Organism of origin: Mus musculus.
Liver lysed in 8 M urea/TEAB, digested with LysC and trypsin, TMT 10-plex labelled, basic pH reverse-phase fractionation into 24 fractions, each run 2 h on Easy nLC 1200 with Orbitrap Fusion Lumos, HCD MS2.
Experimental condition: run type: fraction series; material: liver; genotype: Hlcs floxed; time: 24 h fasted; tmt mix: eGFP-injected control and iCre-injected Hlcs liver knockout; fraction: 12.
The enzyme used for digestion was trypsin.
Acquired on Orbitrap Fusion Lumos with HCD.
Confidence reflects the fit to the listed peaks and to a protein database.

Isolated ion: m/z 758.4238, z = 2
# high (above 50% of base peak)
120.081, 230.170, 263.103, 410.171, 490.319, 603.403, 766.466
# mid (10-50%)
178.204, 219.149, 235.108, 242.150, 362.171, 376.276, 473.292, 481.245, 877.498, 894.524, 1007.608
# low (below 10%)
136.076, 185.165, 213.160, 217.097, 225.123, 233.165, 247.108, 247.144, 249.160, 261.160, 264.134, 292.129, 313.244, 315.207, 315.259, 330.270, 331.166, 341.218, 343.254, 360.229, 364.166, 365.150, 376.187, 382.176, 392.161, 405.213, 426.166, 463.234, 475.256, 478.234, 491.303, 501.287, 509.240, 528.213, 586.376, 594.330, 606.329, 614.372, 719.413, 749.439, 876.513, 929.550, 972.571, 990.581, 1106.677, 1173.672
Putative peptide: FDFVLQYLNK[TMT6plex]
Confidence: near certain, 99%
Calculated mass: 1514.8336 Da
Mass error: -0.4 ppm
Matched intensity: 87%
Backbone bonds with an ion: 8 of 9
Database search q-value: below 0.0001
Source protein: Glutaminase liver isoform, mitochondrial (Gls2, Q571F8)
Residues: 288-297
Protein's organism: Mus musculus
Precursor neutral mass: 1514.833 Da
Fragment ions: imm F 120.08 | y4 766.47 | b2 263.10 | y2 490.32 | y3 603.40 | cleaved tag 230.17 | b3 410.17 | y1 376.28 | y5 894.52 | y6 1007.61 | y5-NH3 877.50 | a2 235.11 | int(FV-CO) 219.15 | int(LQ) 242.15 | int(DFV) 362.17 | a4 481.25 | y2-NH3 473.29 | int(FV) 247.14 | int(LQY) 405.21 | b4 509.24 | y6-NH3 990.58 | int(VL-CO) 185.17 | a3 382.18 | int(DFVL) 475.26 | y7 1106.68 | int(VL) 213.16 | y4-NH3 749.44 | int(QY-CO) 264.13 | imm Y 136.08 | y3-NH3 586.38 | int(QY) 292.13 | int(VLQ) 341.22 | b3-H2O 392.16 | int(FVL) 360.23